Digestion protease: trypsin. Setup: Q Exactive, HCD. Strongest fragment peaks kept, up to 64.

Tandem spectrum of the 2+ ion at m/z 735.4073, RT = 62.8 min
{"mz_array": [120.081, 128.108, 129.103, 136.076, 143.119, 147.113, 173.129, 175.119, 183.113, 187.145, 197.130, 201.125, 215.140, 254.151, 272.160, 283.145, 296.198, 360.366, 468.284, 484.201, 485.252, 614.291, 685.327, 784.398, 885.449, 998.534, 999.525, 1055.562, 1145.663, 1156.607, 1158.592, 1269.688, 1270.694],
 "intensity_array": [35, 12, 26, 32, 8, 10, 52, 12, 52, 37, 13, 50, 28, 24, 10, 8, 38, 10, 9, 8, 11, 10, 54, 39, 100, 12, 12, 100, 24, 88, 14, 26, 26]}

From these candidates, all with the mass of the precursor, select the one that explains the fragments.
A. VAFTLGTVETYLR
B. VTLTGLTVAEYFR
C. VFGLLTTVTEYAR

The answer is B.

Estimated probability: 0.99
Annotated peaks: imm F 120.081 | imm Y 136.076 | a2 173.129 | y1 175.119 | b2-H2O 183.113 | TL-CO internal 187.145 | TL-H2O internal 197.130 | b2 201.125 | TL internal 215.140 | LTG-H2O internal 254.151 | LTG internal 272.160 | b3-H2O 296.198 | y3 485.252 | y4 614.291 | y5 685.327 | y6 784.398 | y7 885.449 | y8 998.534 | y9 1055.562 | y10 1156.607 | y11 1269.688 | y11 iso1 1270.694